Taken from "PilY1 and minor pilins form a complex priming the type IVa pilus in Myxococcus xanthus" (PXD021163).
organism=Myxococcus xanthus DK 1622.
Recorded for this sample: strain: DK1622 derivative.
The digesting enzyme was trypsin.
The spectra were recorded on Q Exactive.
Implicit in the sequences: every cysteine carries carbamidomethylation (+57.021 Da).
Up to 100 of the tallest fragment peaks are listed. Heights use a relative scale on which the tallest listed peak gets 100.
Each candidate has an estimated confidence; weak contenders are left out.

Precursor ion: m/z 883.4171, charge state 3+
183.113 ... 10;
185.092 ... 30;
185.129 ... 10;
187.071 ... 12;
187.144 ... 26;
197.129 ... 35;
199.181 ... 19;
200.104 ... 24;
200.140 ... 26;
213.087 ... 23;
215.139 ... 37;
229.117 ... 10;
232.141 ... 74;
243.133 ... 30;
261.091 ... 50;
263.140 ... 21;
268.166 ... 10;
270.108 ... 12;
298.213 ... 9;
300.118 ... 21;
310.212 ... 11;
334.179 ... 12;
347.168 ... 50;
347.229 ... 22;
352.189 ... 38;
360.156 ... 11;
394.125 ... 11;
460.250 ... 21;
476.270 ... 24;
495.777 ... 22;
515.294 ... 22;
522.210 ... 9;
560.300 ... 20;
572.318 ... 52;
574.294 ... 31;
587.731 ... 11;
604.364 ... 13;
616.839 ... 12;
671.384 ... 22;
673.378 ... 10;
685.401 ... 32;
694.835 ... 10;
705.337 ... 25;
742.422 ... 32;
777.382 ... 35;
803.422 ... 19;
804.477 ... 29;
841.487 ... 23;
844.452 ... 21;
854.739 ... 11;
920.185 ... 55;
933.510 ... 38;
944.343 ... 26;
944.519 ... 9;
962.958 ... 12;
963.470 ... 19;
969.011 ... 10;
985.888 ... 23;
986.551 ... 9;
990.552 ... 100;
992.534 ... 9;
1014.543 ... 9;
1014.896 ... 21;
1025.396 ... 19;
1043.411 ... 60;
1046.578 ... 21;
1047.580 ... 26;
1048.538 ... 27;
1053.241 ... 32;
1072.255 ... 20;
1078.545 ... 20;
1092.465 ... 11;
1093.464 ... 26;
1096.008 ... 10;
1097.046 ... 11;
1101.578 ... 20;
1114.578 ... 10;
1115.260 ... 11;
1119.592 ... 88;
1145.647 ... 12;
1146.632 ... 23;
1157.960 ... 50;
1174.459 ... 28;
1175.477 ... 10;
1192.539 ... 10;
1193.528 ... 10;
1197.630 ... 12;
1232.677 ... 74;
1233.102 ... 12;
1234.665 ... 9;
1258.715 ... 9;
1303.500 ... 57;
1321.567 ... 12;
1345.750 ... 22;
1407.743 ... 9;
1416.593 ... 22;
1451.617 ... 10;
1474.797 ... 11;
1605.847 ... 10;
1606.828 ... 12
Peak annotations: y(3) +TVK (347.23), y(4) +E (476.27), y(5) +K (604.36), y(7) +SL (804.48), y(8) +E (933.51), y(9) +G (990.55), y(9)^2 (495.78), y(10) +E (1119.59), y(10)^2 (560.30), y(11) +L (1232.68), y(11)^2 (616.84), y(12) +L (1345.75), y(12)^2 (673.38), y(13) +E (1474.80), y(14) +M (1605.85), y(14)^2 (803.42), b(2) +SP (185.09), b(3) +D (300.12), b(8) (944.34), b(9) +V (1043.41), b(10) +M (1174.46), b(11) +E (1303.50), b(12) +L (1416.59), y(10)-H2O (1101.58), y(15)-NH3^2 (844.45), b(9)-H2O (1025.40), b(21)-NH3^2 (1193.53), internal PDG (270.11), internal VME (360.16)
Proposed peptide: SPDGTCYYVMELLEGESLKETVK
Confidence: 99%
Chemical formula: C115H182N26O41S2 | Mass error: -3.9 ppm | Cleavages seen: 14 of 22 | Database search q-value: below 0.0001 | From protein: non-specific serine/threonine protein kinase (MXAN_3338, Q1D736) | Order taken from the database: S1-P2, G4-Y8, S17-L18, T21-K23